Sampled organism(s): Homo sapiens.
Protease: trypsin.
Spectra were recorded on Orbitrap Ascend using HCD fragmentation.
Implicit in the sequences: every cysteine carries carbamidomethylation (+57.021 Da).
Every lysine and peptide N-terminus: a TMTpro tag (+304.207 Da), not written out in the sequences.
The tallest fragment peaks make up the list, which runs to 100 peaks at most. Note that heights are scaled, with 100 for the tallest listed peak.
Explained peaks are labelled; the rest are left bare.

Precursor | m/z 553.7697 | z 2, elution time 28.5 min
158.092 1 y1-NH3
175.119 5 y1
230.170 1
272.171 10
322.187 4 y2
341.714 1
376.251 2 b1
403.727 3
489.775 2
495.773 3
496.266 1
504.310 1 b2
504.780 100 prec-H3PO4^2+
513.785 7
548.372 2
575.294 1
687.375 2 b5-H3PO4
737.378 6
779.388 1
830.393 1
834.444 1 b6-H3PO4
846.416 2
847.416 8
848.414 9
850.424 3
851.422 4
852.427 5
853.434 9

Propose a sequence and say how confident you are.
AQGGS[+79.9663]FR, high, 98%

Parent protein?
Armadillo repeat-containing protein 5 (ARMC5, Q96C12), residues 448 to 454.